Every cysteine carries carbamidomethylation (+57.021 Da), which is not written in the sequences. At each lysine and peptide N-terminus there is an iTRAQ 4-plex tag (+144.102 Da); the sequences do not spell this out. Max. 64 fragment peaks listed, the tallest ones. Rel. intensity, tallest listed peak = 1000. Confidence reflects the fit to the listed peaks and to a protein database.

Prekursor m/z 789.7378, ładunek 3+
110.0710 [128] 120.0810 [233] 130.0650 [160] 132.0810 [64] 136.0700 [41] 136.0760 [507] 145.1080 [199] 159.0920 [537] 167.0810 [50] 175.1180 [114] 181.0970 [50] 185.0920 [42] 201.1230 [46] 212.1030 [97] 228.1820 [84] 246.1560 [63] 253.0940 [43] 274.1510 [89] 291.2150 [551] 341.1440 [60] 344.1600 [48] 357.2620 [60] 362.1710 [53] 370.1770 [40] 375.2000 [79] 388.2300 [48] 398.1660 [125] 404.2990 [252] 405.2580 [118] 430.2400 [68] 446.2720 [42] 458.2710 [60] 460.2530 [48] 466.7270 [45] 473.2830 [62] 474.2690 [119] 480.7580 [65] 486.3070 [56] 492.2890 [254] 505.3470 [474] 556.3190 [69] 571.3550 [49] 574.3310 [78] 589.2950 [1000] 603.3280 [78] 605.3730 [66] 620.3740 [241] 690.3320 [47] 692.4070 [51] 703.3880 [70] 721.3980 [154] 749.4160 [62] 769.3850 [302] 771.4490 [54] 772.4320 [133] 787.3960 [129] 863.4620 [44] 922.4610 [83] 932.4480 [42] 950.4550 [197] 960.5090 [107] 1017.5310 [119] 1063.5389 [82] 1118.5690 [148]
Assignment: ETVDPTYLWTGPNEN(+0.98)TLK
Certainty: confident
Elemental formula: C101[13C]6H163N23[15N]2O35
Error: +1.3 ppm
Matched intensity: 69%
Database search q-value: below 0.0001
Order not fixed by the main ion series: P5-T6
Explained peaks:
136.0760: immonium Y
145.1080: cleaved tag
159.0920: immonium W
201.1230: int(TV)
212.1030: int(PN)
246.1560: a1
274.1510: b1
291.2150: y1
341.1440: int(PNE)
344.1600: int(PTY-H2O)
362.1710: int(PTY)
375.2000: b2
398.1660: int(GPNE)
404.2990: y2
446.2720: a3
474.2690: b3
480.7580: y7++
505.3470: y3
589.2950: b4
620.3740: y4
749.4160: y5
769.3850: b6-H2O
787.3960: b6
863.4620: y6
922.4610: a7
932.4480: b7-H2O
950.4550: b7
960.5090: y7
1017.5310: y8
1063.5389: b8
1118.5690: y9

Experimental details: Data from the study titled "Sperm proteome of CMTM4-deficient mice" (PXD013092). Origin (species): Mus musculus. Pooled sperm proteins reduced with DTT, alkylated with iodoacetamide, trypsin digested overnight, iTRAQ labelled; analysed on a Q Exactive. Recorded for this sample: material: sperm; itraq mix: Cmtm4 knockout and wild type. Peptides were produced with trypsin as the protease. Acquisition instrument: Q Exactive.